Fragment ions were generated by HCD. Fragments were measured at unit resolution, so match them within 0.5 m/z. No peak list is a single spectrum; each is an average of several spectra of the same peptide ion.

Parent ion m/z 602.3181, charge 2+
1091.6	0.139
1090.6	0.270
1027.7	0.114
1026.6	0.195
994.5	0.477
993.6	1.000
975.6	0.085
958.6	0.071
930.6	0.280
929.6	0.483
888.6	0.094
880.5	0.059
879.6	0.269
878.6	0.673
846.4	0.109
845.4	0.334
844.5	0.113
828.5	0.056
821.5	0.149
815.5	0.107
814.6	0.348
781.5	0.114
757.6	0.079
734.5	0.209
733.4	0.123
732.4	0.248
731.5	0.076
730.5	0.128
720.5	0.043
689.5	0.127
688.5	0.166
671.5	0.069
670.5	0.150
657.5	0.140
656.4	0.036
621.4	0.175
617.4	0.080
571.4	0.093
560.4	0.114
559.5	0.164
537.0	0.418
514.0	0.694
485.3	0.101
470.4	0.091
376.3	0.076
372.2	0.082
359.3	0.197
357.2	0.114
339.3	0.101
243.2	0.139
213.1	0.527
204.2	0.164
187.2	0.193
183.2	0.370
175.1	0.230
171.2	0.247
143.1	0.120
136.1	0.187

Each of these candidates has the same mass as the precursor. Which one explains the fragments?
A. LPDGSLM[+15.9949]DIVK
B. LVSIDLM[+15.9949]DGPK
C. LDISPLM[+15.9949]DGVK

Answer: A (LPDGSLM[+15.9949]DIVK).

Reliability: 99%
Peak assignments:
993.6 → y9
878.6 → y8
994.5 → y9 13C
537.0 → y10-H2O²⁺
183.2 → a2
845.4 → b8
1090.6 → y10
879.6 → y8 13C
734.5 → y6
359.3 → y3
621.4 → y5
821.5 → y7
1091.6 → y10 13C
730.5 → b7
846.4 → b8 13C
470.4 → b5
975.6 → y9-H2O
731.5 → b7 13C
958.6 → b9
828.5 → b8-NH3